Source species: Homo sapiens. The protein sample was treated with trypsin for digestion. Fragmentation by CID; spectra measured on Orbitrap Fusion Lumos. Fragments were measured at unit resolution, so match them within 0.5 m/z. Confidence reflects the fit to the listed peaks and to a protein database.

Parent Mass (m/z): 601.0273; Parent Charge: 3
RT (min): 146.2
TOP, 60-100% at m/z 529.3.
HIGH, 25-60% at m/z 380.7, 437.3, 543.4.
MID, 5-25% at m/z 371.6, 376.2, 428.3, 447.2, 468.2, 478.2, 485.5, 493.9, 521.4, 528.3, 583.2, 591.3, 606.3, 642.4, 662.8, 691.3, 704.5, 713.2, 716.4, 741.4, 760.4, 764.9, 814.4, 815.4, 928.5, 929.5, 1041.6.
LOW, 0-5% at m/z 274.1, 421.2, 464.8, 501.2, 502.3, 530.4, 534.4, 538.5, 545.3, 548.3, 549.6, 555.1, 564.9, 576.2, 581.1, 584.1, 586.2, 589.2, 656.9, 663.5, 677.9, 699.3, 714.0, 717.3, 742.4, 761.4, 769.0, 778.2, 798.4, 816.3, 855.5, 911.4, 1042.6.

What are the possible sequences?
VFNELLVLLPDTAK(+229.16)
Confidence: 99%

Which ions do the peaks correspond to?
376.2	y_1
380.7	y_5^2
437.3	y_6^2
447.2	y_2
464.8	b_8^2
493.9	y_7^2
521.4	b_9^2
543.4	y_8^2
548.3	y_3
586.2	b_5-NH3
591.3	y_9-NH3^2 or y_9-H2O^2
677.9	b_12^2
699.3	b_6-NH3
704.5	b_13-H2O^2
716.4	b_6
717.3	b_6+i
760.4	y_5
761.4	y_5+i
815.4	b_7
816.3	b_7+i
855.5	y_6-H2O
928.5	b_8
929.5	b_8+i
1041.6	b_9
1042.6	b_9+i

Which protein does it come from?
E3 ubiquitin-protein ligase ZNF598 (ZNF598, Q86UK7), residues 810 to 823.

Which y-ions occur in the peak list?
y1, y2, y3, y5, y6, y7 and y8.